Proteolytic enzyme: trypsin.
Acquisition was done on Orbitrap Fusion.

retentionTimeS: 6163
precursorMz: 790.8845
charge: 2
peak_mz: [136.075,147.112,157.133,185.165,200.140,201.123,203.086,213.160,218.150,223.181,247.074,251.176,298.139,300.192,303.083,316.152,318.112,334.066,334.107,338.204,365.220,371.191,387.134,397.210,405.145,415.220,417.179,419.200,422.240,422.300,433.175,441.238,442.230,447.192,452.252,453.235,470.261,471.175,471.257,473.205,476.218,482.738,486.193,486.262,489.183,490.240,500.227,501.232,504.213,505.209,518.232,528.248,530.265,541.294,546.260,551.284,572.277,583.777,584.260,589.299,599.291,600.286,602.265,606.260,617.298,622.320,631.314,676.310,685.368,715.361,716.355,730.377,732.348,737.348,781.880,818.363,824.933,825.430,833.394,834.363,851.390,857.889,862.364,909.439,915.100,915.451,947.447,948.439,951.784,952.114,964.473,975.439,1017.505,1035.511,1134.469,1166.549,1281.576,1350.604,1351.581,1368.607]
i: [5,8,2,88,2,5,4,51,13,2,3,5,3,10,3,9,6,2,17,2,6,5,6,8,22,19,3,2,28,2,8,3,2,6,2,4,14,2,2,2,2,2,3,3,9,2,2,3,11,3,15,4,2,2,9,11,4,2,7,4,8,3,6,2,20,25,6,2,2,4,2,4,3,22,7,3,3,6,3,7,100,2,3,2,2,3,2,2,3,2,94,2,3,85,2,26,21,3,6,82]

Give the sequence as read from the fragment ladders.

The precursor at m/z 790.8845 with charge 2+ has a neutral mass of 1579.754 Da.

Stepping through the y ions from the C-terminus, beginning from water plus a proton (19.018):
y1 147.112: +128.094 = K
y2 218.150: +71.038 = A
y3 365.220: +147.070 = F
y4 422.240: +57.020 = G
y5 551.284: +129.044 = E
y6 622.320: +71.036 = A
y7 737.348: +115.028 = D
y8 851.390: +114.042 = N
y9 964.473: +113.083 = L/I
y10 1035.511: +71.038 = A
y11 1166.549: +131.038 = M
y12 1281.576: +115.027 = D
y13 1368.607: +87.031 = S
The whole peptide (MH+) lies 212.15 above the last y ion, matching a mass that would fit L/I + V

The b ions, taken from the N-terminus, build up from a proton (1.007):
b2 213.160: +212.153 = a mass that would fit L/I + V
b3 300.192: +87.032 = S
b4 415.220: +115.028 = D
b5 546.260: +131.040 = M
b6 617.298: +71.038 = A
b7 730.377: +113.079 = L/I

Together the steps give {212.153}SDMALNDAEGFAK, with each open stretch written as its mass. L is written for L/I.

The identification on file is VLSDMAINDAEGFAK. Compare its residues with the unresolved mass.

212.153: VL, 212.152 by calculation
Its calculated mass is 1579.755 Da, and the precursor gives 1579.754.

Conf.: confident
Interpreted peaks: 147.112: y1, 185.165: a2, 200.140: y2-H2O, 201.123: y2-NH3, 203.086: MA internal, 213.160: b2, 218.150: y2, 247.074: DM internal, 298.139: LSD-H2O internal, 300.192: b3, 316.152: LSD internal, 318.112: DMA internal, 334.107: SDM internal, 365.220: y3, 397.210: b4-H2O, 405.145: SDMA internal, 415.220: b4, 422.240: y4, 447.192: LSDM internal, 482.738: y9^2+, 528.248: b5-H2O, 546.260: b5, 551.284: y5, 583.777: y11^2+, 589.299: a6, 599.291: b6-H2O, 617.298: b6, 622.320: y6, 730.377: b7, 732.348: y14-H2O^2+, 737.348: y7, 781.880: prec-H2O^2+, 834.363: y8-NH3, 851.390: y8, 947.447: y9-NH3, 964.473: y9, 1017.505: y10-H2O, 1035.511: y10, 1166.549: y11, 1281.576: y12, 1350.604: y13-H2O, 1351.581: y13-NH3, 1368.607: y13